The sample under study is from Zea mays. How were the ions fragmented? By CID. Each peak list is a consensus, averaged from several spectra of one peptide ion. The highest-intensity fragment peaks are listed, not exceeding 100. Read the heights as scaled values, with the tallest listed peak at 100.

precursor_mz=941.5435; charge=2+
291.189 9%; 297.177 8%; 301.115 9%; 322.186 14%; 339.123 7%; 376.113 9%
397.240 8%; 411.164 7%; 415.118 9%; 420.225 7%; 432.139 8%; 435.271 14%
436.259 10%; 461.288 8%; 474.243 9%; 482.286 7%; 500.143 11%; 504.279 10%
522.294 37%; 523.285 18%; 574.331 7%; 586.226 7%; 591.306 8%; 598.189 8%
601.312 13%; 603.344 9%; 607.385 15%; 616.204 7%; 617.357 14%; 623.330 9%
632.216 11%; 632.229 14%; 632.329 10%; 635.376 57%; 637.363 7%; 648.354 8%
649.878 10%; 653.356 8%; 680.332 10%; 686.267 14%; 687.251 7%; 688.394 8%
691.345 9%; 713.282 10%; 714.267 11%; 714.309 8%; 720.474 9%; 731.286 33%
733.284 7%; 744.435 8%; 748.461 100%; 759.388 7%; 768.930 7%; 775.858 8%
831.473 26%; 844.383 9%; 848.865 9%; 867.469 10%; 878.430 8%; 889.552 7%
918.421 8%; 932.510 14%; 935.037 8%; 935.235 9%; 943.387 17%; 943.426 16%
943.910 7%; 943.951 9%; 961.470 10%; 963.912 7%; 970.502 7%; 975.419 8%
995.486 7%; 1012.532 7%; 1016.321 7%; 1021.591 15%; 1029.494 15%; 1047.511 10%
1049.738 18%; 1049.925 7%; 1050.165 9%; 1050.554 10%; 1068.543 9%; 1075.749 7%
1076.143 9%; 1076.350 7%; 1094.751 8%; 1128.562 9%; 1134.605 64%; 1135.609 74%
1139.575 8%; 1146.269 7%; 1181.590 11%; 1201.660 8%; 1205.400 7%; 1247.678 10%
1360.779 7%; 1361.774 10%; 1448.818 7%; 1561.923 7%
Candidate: AHLLSLLPTFSELVVSR (prob. 0.90)
Chemical formula: C87H144N22O24
Share of listed intensity explained: 36%
Residues whose order the peaks leave open: A1-L3, P8-R17
Fragment matches: b7+ at 748.461, y10+ M+1 at 1135.609, y10+ at 1134.605, b6+ at 635.376, b5+ at 522.294, a6+ at 607.385, b3+ at 322.186, prec-H2O++ at 932.510, b6-H2O+ at 617.357, b4+ at 435.271, b5-H2O+ at 504.279, y12+ M+1 at 1361.774, y11+ at 1247.678, a7+ at 720.474, y12+ at 1360.779